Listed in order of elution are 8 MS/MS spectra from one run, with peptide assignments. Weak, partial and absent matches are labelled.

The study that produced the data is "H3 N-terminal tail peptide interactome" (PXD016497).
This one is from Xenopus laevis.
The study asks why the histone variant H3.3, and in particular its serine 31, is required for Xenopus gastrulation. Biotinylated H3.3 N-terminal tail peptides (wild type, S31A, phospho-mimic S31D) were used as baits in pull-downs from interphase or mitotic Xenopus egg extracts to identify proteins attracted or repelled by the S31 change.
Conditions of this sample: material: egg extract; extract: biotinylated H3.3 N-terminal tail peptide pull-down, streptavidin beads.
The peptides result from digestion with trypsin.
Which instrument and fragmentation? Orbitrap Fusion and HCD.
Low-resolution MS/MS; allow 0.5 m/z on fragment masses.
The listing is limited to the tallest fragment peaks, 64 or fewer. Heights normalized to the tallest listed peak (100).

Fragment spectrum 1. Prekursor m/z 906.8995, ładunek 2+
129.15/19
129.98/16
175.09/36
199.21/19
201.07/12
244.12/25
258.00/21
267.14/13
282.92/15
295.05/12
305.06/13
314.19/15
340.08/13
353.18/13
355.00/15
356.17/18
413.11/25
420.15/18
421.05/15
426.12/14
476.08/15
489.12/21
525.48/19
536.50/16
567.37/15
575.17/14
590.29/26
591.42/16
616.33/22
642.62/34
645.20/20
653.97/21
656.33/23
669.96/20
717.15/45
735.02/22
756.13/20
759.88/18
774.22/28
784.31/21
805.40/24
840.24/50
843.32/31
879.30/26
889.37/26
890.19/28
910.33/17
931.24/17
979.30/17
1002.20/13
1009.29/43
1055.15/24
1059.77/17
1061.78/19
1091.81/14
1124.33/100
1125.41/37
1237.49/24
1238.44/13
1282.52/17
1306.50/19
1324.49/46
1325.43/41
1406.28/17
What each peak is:
y(1)-H2O: 129.15
y(2)-NH3: 201.07
b(3): 244.12
y(3): 305.06
b(4)-H2O: 340.08
y(4): 420.15
b(5): 489.12
y(10): 1009.29
y(11): 1124.33
y(11) isotope: 1125.41
y(12): 1237.49
y(12) isotope: 1238.44
b(13): 1306.50
y(13): 1324.49
y(13) isotope: 1325.43
Potential peptides:
  AATNMSLDTGEQSSN(+0.98)SAK | 75%
  AATNMSLDTGEQ(+0.98)SSNSAK | 20%
These differ only in where the modification sits.
Protein's organism: Xenopus laevis

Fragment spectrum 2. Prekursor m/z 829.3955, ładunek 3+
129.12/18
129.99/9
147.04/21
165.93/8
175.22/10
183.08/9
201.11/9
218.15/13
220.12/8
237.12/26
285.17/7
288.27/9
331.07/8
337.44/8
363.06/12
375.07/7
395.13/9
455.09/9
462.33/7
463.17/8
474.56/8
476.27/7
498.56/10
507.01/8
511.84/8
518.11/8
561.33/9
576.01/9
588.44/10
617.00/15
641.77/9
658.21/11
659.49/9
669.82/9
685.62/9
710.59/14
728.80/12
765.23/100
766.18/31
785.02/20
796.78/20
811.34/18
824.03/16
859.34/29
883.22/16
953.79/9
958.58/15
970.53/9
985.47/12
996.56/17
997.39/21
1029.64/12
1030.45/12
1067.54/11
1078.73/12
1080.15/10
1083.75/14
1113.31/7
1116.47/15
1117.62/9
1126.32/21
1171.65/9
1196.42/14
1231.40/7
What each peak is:
y(1): 147.04
y(3): 363.06
y(4): 462.33
b(9)++: 498.56
y(5): 561.33
y(6): 658.21
b(13)++: 685.62
y(14)++: 710.59
b(15)++: 765.23
y(8): 859.34
b(8): 883.22
y(11): 1116.47
y(11) isotope: 1117.62
b(11): 1196.42
Potential peptides:
  VSHSQNDN(+0.98)IAESSSAVNSPVVSEK | 45%
  VSHSQN(+0.98)DNIAESSSAVNSPVVSEK | 35%
  VSHSQ(+0.98)NDNIAESSSAVNSPVVSEK | 20%
These differ only in where the modification sits.

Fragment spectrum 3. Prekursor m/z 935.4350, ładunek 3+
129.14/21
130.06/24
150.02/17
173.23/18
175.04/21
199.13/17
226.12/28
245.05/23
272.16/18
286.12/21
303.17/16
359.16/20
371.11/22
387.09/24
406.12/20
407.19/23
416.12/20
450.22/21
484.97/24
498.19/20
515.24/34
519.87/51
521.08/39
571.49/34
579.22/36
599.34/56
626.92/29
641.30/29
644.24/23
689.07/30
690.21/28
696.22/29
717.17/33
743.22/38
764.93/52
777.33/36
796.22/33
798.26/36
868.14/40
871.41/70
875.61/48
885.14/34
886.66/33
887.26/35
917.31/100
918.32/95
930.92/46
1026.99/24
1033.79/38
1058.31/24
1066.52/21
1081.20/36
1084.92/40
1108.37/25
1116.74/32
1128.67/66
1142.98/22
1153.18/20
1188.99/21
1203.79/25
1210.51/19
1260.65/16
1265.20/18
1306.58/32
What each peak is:
b(2): 129.14
y(1): 175.04
y(2): 272.16
b(10)++: 519.87
b(11)++: 571.49
b(14)++: 743.22
b(8): 798.26
b(20)++: 1058.31
b(23)++ or y(22)++: 1210.51
y(23)-H2O++: 1265.20
Potential peptides:
  GAQ(+0.98)QVIPCCHCLKCTTQSGRNSCIPR | 15%
  GAQQ(+0.98)VIPCCHCLKCTTQSGRNSCIPR | 10%
  GAQQVIPCCHCLKCTTQSGRN(+0.98)SCIPR | 5%
  anything else | 70%
These differ only in where the modification sits.

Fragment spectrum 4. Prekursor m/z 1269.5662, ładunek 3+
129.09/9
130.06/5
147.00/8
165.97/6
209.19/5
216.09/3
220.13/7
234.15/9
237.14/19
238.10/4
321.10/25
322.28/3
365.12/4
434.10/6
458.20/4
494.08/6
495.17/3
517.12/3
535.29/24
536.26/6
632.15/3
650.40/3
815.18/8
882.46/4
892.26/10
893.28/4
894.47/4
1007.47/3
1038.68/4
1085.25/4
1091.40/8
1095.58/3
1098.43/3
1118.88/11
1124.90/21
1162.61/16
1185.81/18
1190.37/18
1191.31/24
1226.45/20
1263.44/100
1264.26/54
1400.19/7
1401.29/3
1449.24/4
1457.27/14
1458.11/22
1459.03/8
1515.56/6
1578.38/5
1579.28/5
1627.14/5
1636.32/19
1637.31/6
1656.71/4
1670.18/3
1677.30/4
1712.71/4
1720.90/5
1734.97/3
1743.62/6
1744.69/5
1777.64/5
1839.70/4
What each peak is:
b(2) or y(1)-H2O: 129.09
y(1): 147.00
b(6)-H2O: 517.12
b(6): 535.29
b(6) isotope: 536.26
b(7)-H2O: 632.15
b(7): 650.40
b(9): 892.26
b(9) isotope: 893.28
y(21)++: 1098.43
b(21)-H2O++: 1124.90
y(22)++: 1162.61
b(22)++: 1190.37
y(11) or y(23)++: 1226.45
y(27)++: 1457.27
y(29)++: 1578.38
b(32)-H2O++: 1670.18
Potential peptides:
  GAHTAPDLEADFQQQHQASCMLAAGERCVYAGGEDK via the M+2 peak | 65%
  anything else | 35%

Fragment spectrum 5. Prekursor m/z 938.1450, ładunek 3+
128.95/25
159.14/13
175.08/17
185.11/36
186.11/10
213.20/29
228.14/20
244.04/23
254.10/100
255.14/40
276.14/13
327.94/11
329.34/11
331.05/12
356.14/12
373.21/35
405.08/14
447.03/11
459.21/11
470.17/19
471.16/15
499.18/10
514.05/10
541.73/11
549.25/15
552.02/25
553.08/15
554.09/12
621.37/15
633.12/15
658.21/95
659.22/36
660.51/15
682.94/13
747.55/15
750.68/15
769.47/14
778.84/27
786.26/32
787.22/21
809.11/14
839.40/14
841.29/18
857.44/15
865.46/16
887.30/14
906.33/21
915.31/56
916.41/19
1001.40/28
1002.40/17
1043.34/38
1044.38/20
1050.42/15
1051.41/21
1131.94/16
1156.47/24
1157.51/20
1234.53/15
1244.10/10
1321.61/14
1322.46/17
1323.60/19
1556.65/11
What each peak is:
y(1): 175.08
a(2): 185.11
y(2): 276.14
y(3)-NH3: 356.14
y(3): 373.21
y(6): 658.21
y(6) isotope: 659.22
b(14)++: 778.84
y(7): 786.26
y(7) isotope: 787.22
y(15)++: 857.44
y(16)++: 906.33
y(8): 915.31
y(8) isotope: 916.41
b(9): 1001.40
b(9) isotope: 1002.40
y(9): 1043.34
y(9) isotope: 1044.38
y(10): 1156.47
y(10) isotope: 1157.51
b(14): 1556.65
Potential peptides:
  VITSDDIKEPLSEEVLQEQPSTPTR via the M+1 peak | 80%
  VITSDDIKEPLSEEVLQ(+0.98)EQPSTPTR | 5%
  anything else | 15%

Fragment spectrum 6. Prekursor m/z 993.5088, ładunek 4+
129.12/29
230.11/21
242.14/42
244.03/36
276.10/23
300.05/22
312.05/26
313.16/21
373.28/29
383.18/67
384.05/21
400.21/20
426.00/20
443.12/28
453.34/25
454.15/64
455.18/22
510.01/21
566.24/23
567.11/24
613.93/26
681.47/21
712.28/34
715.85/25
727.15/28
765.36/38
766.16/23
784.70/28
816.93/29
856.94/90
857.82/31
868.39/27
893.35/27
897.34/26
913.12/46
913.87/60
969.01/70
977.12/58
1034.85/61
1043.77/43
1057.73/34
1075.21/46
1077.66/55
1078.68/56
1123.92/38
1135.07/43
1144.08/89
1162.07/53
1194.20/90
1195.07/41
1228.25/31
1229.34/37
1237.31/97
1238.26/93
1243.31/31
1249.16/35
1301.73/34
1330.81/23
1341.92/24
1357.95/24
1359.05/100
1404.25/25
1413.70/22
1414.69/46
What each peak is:
y(1)-H2O: 129.12
b(2): 230.11
y(2)-H2O: 242.14
b(3)-NH3: 312.05
y(3): 373.28
b(4): 400.21
b(5)-H2O: 453.34
b(6)-H2O: 566.24
b(7): 712.28
y(14)++: 856.94
y(7): 893.35
y(18)++: 1077.66
b(31)+++: 1162.07
y(21)++: 1237.31
y(23)++: 1357.95
y(24)-NH3++ or y(24)-H2O++: 1413.70
y(11): 1414.69
Potential peptides:
  QTVAALQATNEQNQSTMSLQLGQIQQHKDQYNLLK via the M+1 peak | 85%
  anything else | 15%
Modified residues: none | Monoisotopic mass: 3969.0014 Da | Cleavages seen: 11 of 34 | Protein's organism: Xenopus laevis

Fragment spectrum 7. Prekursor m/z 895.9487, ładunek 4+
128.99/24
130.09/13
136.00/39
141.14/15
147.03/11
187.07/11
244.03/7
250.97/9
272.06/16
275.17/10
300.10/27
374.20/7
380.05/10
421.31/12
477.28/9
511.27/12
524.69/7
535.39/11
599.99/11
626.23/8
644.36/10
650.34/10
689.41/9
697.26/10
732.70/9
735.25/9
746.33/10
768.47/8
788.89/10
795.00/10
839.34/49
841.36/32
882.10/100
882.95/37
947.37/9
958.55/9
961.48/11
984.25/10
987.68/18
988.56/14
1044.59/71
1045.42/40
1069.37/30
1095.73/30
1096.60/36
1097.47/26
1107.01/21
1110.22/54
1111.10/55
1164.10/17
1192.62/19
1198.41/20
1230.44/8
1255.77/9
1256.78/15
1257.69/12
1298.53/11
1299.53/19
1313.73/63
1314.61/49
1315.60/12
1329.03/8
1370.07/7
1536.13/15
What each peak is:
y(1)-H2O: 128.99
imm. Y: 136.00
y(1): 147.03
a(2): 272.06
y(2): 275.17
b(2): 300.10
y(3): 374.20
y(7)++: 421.31
y(4): 511.27
y(9)++: 535.39
y(10)++: 599.99
y(5): 626.23
b(11)++: 732.70
b(19)+++ or y(13)-H2O++: 795.00
y(7): 841.36
b(16)++: 987.68
b(17)++: 1044.59
y(9): 1069.37
b(18)++: 1110.22
y(10): 1198.41
b(21)++: 1313.73
b(22)++: 1370.07
Potential peptides:
  LWLFGYDEQRRPLAVENMYEDISQDHVKK via the M+1 peak | 99%
Modified residues: none | Monoisotopic mass: 3578.7616 Da | Cleavages seen: 14 of 28 | Protein's organism: Xenopus laevis

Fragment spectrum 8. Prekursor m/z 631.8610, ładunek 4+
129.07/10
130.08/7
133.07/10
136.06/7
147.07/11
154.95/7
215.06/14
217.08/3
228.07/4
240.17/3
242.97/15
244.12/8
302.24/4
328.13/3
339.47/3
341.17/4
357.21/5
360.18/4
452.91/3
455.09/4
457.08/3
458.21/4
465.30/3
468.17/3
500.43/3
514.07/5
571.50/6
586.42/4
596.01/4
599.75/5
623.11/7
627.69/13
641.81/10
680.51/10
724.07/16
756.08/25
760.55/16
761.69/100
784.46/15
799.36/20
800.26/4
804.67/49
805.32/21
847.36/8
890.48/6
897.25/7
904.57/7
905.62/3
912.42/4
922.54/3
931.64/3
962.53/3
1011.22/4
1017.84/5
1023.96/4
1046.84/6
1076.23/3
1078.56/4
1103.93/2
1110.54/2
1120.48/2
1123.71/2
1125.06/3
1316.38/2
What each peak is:
y(1)-H2O: 129.07
y(1): 147.07
b(6)++: 302.24
y(3)-NH3: 328.13
y(4): 458.21
y(5): 586.42
y(13)++: 623.11
y(21)+++: 756.08
y(8): 799.36
y(8) isotope: 800.26
b(8): 804.67
b(17)++: 890.48
Potential peptides:
  LAAHPLNSRMWAAVFGGGVKLVVK via the M+3 peak | 20%
  SLRTAALSLNLLKVQEADQHSAR via the M+3 peak | 5%
  anything else | 75%
More than one peptide fits the precursor and some of the fragments.